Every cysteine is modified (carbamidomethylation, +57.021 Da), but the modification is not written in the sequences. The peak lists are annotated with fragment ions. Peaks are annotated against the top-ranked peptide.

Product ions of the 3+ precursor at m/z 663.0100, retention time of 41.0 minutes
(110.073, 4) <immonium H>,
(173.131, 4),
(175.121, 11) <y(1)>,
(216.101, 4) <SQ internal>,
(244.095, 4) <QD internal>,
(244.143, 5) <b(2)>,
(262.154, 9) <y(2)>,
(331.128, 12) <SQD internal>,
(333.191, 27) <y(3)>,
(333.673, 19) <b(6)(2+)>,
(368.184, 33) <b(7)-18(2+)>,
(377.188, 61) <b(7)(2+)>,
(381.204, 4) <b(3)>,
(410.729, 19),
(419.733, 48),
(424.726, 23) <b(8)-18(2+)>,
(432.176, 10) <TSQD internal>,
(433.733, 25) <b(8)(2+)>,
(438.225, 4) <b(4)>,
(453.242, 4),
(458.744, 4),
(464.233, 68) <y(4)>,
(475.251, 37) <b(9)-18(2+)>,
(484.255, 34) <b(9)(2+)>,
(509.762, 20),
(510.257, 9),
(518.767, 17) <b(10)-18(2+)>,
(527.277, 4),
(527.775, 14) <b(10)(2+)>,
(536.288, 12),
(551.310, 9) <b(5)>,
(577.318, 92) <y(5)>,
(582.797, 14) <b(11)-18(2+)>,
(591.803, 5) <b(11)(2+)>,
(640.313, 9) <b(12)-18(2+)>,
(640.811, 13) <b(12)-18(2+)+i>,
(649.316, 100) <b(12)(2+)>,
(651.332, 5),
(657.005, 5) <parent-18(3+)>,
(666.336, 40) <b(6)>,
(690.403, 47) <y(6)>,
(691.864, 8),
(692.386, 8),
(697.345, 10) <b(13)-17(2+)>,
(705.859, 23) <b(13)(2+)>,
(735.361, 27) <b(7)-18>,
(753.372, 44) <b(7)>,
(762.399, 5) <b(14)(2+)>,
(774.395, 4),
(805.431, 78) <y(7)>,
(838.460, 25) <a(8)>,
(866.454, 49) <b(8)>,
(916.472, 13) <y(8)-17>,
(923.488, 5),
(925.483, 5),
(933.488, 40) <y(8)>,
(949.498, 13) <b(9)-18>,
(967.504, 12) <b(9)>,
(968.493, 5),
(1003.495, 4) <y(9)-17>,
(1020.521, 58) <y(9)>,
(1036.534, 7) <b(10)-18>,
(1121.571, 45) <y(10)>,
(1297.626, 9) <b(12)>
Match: SRHGLDSITSQDILMASR
Certainty: 0.99
Could also be: -
Mods: none | Mass error: +6.5 ppm | Share of listed intensity explained: 88% | Bonds covered: 16 of 17 | From protein: Spermatogenesis-associated protein 46 (SPATA46, Q5T0L3) | Organism: Homo sapiens | Observed mass: 1986.008 Da | Order not fixed by the main ion series: S1-R2

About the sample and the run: The sample was sourced from Homo sapiens. Peptides were generated by digestion with trypsin. The technique used to fragment the peptides was HCD.